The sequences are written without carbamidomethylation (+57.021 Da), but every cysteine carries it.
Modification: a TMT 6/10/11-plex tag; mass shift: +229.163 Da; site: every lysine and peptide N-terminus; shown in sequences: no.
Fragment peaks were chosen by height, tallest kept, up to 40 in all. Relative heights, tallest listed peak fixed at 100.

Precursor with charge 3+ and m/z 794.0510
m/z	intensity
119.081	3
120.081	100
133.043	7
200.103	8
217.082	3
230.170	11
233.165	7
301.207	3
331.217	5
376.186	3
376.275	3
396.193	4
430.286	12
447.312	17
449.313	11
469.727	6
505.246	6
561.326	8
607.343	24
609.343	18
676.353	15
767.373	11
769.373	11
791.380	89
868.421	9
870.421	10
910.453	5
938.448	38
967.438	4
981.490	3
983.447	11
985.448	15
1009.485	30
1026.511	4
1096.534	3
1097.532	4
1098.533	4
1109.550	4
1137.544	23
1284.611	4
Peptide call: TVMDDFAQFLDTCCKA (near certain, 99%)
Modified residues: only the fixed ones
Theoretical neutral mass: 2379.1315 Da
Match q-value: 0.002
Organism: Mus musculus
Peptide ends: one end was not made by the enzyme
Annotation:
- immonium F, 120.08
- immonium C(cam), 133.04
- internal AQ, 200.10
- internal DT, 217.08
- whole tag, 230.17
- b(1), 331.22
- internal FLD, 376.19
- b(2), 430.29
- y(2), 447.31
- b(3), 561.33
- y(3), 607.34
- b(4), 676.35
- y(4), 767.37
- b(5), 791.38
- y(5), 868.42
- a(6), 910.45
- b(6), 938.45
- a(7), 981.49
- y(6), 983.45
- b(7), 1009.49
- y(7), 1096.53
- y(7) isotope, 1097.53
- y(7) 2nd isotope, 1098.53
- a(8), 1109.55
- b(8), 1137.54
- b(9), 1284.61

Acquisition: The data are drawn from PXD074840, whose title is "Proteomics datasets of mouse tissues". In terms of species, the sample is from Mus musculus. Conditions of this sample: strain: C57BL/6N; sex: male and female mixed in TMT set. The peptides come from proteins digested with trypsin. The fragmentation method was HCD, and the measurements were made on Orbitrap Exploris 240.